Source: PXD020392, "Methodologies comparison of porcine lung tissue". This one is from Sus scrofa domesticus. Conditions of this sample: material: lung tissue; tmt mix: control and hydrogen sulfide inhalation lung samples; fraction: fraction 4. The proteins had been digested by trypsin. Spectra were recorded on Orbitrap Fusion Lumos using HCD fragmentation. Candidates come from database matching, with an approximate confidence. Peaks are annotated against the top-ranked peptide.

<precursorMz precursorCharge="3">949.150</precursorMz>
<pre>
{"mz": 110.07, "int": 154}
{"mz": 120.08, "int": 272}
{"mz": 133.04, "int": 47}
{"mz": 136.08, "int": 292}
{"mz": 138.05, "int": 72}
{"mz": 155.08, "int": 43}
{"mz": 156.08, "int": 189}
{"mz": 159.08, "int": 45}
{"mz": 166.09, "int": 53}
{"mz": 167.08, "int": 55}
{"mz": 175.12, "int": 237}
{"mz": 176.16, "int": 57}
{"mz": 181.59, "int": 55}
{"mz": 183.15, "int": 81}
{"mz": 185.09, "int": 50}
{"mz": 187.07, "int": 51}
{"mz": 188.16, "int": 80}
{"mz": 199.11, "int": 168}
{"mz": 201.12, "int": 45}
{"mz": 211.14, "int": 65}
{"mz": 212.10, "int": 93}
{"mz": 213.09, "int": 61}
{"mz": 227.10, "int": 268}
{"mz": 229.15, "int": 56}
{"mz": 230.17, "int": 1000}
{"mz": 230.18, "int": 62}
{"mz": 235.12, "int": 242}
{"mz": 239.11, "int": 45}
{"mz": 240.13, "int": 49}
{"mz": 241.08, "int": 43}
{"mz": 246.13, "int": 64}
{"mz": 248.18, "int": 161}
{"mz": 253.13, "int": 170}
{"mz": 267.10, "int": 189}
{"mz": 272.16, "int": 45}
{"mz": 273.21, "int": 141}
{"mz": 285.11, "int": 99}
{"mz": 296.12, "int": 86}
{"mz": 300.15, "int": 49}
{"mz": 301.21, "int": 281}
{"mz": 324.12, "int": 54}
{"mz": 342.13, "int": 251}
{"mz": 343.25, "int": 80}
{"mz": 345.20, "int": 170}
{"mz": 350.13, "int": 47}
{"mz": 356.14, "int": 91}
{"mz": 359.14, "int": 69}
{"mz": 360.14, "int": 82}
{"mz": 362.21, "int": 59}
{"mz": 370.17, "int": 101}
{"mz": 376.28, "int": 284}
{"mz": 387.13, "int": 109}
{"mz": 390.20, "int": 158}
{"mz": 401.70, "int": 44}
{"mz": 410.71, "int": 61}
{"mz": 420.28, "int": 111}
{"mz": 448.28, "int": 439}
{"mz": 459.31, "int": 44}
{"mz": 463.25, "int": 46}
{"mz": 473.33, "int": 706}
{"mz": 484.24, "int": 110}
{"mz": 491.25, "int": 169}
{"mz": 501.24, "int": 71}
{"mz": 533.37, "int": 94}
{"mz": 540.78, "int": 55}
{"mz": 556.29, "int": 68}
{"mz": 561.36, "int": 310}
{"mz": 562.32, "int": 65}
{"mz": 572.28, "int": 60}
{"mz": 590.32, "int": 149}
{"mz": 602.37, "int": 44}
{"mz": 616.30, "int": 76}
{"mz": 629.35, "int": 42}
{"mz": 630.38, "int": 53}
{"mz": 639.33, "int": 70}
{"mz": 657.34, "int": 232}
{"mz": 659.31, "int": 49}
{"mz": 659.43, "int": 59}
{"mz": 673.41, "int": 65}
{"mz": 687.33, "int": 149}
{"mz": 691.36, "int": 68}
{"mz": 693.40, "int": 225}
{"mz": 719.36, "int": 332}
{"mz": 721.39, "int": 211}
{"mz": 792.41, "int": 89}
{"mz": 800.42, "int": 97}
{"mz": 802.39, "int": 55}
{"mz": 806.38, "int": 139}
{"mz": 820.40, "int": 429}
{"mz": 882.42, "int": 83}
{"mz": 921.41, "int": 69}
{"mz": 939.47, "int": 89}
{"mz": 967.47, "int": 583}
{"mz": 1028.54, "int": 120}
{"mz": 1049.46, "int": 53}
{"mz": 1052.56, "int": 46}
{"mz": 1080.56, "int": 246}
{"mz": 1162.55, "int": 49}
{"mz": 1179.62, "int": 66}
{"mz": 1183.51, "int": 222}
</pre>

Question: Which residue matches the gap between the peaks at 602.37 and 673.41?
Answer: It works out to 71.04, which fits alanine (A) (residue mass 71.04).

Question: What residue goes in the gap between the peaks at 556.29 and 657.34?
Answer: Difference 101.05, in line with threonine (T) (residue mass 101.05).

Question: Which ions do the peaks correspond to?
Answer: 376.28 = y1, 473.33 = y2, 602.37 = y3, 673.41 = y4, 1028.54 = y7, 719.36 = y10^2, 345.20 = b1, 556.29 = b3, 657.34 = b4, 820.40 = b5, 967.47 = b6, 1080.56 = b7, 1179.62 = b8, 639.33 = b4-H2O, 802.39 = b5-H2O, 629.35 = a4, 792.41 = a5, 939.47 = a6, 1052.56 = a7, 356.14 = PEE internal, 120.08 = Imm-F, 136.08 = Imm-Y, 230.17 = tag ion

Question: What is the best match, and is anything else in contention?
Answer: [TMT6plex]-DPNTYFIVGTAM[Oxidation]VYPEEAEPK[TMT6plex] (confidence 0.99)

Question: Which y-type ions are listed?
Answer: y1, y2, y3, y4, y7 and y10.